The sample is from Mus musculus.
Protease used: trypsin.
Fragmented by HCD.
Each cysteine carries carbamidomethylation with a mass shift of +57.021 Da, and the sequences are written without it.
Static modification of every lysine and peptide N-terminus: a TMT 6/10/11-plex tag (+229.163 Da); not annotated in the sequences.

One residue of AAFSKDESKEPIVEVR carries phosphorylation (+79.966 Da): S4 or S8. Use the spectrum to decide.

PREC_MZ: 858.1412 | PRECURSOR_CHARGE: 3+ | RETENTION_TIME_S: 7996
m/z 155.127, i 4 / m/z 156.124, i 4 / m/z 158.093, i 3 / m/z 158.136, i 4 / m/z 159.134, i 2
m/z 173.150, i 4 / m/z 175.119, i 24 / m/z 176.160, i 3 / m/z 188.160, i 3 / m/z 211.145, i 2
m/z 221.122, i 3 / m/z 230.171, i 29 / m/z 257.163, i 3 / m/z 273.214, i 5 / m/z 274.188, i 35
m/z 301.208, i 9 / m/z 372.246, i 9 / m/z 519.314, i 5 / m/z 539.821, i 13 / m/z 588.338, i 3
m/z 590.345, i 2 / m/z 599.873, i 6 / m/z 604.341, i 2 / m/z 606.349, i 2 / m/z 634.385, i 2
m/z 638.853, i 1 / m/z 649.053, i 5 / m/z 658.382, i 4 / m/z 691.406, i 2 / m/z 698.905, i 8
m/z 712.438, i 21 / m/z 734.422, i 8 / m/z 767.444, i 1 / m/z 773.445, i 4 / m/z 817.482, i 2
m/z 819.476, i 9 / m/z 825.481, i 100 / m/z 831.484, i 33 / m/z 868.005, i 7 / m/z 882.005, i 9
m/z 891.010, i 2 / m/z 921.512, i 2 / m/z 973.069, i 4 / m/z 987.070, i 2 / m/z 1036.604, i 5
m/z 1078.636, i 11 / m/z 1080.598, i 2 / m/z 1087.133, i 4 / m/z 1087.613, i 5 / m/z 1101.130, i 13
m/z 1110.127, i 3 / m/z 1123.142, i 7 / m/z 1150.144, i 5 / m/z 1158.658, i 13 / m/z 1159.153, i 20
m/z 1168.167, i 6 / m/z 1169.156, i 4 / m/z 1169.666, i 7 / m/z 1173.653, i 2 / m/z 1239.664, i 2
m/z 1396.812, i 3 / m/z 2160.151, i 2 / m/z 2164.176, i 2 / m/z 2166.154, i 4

Looking at b6²⁺ at 539.821, b7²⁺ at 604.341 and b6 at 1078.636, the match is with S8, not with S4. The modification resides on S8; written in full, AAFSKDES[Phospho]KEPIVEVR.

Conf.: 99%
Marked peaks:
y1 +R 175.119
y2 +V 274.188
y6 712.438
y8²⁺ +KE 599.873
b1 +A 301.208
b2 +A 372.246
b3 +F 519.314
b4 +S 606.349
b6 +KD 1078.636
b6²⁺ 539.821
b7²⁺ +E 604.341
y1-NH3 158.093
y2-NH3 257.163
y9-H3PO4²⁺ 634.385
y10-H3PO4 1396.812
y10-H3PO4²⁺ 698.905
y15-H3PO4²⁺ 1087.613
b4-H2O 588.338
b8-H3PO4²⁺ 638.853
b9-H3PO4²⁺ 817.482
b10-H3PO4²⁺ 882.005
b12-H3PO4²⁺ 987.070
b13-H3PO4²⁺ 1036.604
b14-H3PO4²⁺ 1101.130
a1 273.214
parent-H3PO4³⁺ 825.481
int PI 211.145
whole tag 230.171